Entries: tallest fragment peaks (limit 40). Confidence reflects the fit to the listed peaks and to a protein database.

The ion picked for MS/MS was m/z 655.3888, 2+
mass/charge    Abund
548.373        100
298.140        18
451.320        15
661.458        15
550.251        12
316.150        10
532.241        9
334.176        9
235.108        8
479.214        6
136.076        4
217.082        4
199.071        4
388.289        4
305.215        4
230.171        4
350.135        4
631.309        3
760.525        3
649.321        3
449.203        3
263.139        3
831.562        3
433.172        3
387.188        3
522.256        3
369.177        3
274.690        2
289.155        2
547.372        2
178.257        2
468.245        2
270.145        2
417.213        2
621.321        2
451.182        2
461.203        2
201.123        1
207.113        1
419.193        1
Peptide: DTVYAVIPK(+304.21) - 0.99
Elemental formula: C55[13C]7H101N11[15N]2O17
Theoretical neutral mass: 1308.7614 Da
Cleavages seen: 7 of 8
From protein: ATP synthase mitochondrial F1 complex assembly factor 1 (Atpaf1, Q811I0)
Position in protein: 169-177
Taxon: Mus musculus
Marked peaks:
| m/z | ion |
|---|---|
| 136.08 | Imm-Y |
| 199.07 | b2-H2O |
| 201.12 | internal TV |
| 207.11 | internal YA-CO |
| 217.08 | b2 |
| 235.11 | internal YA |
| 263.14 | internal VY |
| 298.14 | b3-H2O |
| 305.22 | whole tag |
| 316.15 | b3 |
| 334.18 | internal VYA |
| 451.32 | y1 |
| 461.20 | b4-H2O |
| 479.21 | b4 |
| 522.26 | a5 |
| 532.24 | b5-H2O |
| 548.37 | y2 |
| 550.25 | b5 |
| 621.32 | a6 |
| 631.31 | b6-H2O |
| 649.32 | b6 |
| 661.46 | y3 |
| 760.53 | y4 |
| 831.56 | y5 |

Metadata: Origin (species): Mus musculus. Conditions of this sample: material: heart. Proteins were digested with trypsin. Fragmentation was carried out by HCD, with Orbitrap Fusion Lumos as the instrument.